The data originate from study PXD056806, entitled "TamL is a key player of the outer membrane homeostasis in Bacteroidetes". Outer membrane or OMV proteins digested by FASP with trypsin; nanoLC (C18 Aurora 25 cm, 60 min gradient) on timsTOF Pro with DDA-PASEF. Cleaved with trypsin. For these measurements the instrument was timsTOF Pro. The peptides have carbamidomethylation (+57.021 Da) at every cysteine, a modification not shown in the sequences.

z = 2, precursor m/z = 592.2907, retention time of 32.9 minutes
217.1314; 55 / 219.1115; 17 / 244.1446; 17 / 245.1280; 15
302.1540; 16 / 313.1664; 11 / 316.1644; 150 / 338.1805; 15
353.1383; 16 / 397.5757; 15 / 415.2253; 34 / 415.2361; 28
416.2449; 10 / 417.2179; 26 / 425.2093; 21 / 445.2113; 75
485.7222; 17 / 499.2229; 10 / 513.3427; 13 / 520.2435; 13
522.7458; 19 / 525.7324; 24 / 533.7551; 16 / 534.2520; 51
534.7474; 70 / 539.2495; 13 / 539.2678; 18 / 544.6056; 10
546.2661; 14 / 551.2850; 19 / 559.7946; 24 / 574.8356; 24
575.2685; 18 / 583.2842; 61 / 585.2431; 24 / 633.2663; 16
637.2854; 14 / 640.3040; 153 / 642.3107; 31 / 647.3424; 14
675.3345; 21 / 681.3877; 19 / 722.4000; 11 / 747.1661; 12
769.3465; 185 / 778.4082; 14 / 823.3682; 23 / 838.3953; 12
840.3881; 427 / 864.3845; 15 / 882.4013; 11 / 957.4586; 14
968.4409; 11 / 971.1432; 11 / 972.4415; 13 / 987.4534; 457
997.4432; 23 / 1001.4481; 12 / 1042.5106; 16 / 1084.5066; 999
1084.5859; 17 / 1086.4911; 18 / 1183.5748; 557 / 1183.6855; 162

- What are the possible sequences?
  VPFAETNSYR
Assignment confidence: confident
Other possibilities: -

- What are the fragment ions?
  y2 = 338.18; y3 = 425.21; y4 = 539.25; y5 = 640.30; y6 = 769.35; y7 = 840.39; y8 = 987.45; y9 = 1084.51; b4 = 415.24; y7-NH3 = 823.37; y8-NH3^2+ = 485.72; y9-H2O^2+ = 533.76; y9-NH3^2+ = 534.25; prec-H2O^2+ = 583.28; prec = 1183.57; internal PF-CO = 217.13; internal FA = 219.11; internal PF = 245.13; internal PFA = 316.16